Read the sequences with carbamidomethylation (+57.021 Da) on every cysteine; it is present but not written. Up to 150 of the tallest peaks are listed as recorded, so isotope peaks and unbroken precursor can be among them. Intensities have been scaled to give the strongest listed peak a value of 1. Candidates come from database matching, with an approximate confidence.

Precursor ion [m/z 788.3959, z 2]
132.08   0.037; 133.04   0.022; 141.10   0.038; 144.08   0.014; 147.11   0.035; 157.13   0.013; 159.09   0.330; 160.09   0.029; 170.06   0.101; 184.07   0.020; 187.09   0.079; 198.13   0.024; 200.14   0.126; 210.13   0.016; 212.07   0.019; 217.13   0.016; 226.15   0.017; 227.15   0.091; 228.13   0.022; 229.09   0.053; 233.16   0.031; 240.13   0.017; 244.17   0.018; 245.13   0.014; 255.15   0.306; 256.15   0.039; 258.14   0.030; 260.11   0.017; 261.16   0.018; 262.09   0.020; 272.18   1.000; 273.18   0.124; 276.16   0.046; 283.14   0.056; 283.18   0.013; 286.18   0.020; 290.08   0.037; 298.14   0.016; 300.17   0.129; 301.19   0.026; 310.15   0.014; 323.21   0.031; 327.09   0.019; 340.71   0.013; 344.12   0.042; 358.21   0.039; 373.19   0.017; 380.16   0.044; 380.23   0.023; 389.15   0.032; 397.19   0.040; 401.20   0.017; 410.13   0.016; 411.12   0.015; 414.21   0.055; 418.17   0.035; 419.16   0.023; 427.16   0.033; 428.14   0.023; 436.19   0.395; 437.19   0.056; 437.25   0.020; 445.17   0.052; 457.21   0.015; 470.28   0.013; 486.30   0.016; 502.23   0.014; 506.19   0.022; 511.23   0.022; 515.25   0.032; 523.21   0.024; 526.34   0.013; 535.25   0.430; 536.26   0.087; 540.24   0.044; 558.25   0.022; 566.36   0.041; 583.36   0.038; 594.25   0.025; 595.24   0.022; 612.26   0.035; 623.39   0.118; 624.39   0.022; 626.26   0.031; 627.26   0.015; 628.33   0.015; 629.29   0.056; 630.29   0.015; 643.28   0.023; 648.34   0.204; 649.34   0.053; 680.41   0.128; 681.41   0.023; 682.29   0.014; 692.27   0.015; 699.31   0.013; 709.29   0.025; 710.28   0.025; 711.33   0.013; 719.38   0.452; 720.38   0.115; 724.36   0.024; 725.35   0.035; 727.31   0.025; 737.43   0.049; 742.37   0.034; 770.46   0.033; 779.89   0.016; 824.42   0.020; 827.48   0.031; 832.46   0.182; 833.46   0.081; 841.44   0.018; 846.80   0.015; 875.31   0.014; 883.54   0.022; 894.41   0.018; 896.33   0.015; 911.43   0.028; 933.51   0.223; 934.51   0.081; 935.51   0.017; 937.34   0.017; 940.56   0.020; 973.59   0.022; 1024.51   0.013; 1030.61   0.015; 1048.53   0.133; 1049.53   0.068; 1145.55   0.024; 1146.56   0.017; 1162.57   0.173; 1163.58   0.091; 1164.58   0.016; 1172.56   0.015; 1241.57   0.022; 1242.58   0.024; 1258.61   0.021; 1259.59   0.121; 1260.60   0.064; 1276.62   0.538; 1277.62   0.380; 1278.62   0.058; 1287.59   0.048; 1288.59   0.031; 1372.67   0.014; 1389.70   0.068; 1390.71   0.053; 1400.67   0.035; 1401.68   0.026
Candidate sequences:
* WINNDTIAIVCEK [secure, 99%]
Modifications: only the fixed ones
Molecular formula: C69H110N18O22S
Matched intensity: 71%
Bond coverage: 12 of 12
Precursor neutral mass: 1574.777 Da
Fragment ions:
- y1, 147.11
- y2, 276.16
- y3, 436.19
- y4, 535.25
- y5, 648.34
- y6, 719.38
- y7, 832.46
- y8, 933.51
- y9, 1048.53
- y10, 1162.57
- y11, 1276.62
- y12, 1389.70
- b2, 300.17
- b3, 414.21
- b5, 643.28
- y2-H2O, 258.14
- y3-H2O, 418.17
- y3-NH3, 419.16
- y10-NH3, 1145.55
- y11-H2O, 1258.61
- y11-NH3, 1259.59
- y12-NH3, 1372.67
- b3-NH3, 397.19
- b4-NH3, 511.23
- b5-NH3, 626.26
- b6-NH3, 727.31
- b8-NH3, 911.43
- b9-NH3, 1024.51
- a2, 272.18
- precursor-NH3(2+), 779.89
- internal IN-CO, 200.14
- internal IN, 228.13
- internal NN, 229.09
- internal VC, 260.11
- internal CE-CO, 262.09
- internal TIA, 286.18
- internal CE, 290.08
- internal NND, 344.12
- internal IVC, 373.19
- internal VCE, 389.15
- internal DTIA, 401.20
- internal NNDT, 445.17
- internal INND, 457.21
- internal IVCE, 502.23
- immonium C(cam), 133.04
- immonium W, 159.09
- immonium W iso1, 160.09
- a2 iso1, 273.18
- y3 iso1, 437.19
- y4 iso1, 536.26
- b5-NH3 iso1, 627.26
- y5 iso1, 649.34
- y6 iso1, 720.38
- y7 iso1, 833.46
- y8 iso1, 934.51
- y8 iso2, 935.51
- y9 iso1, 1049.53
- y10-NH3 iso1, 1146.56
- y10 iso1, 1163.58
- y10 iso2, 1164.58
- y11-NH3 iso1, 1260.60
- y11 iso1, 1277.62
- y11 iso2, 1278.62
- y12 iso1, 1390.71

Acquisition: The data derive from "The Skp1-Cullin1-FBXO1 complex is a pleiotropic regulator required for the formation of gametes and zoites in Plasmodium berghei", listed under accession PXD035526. Sample species: Plasmodium berghei anka. Experimental condition: strain: ANKA; extract: anti-HA co-immunoprecipitation.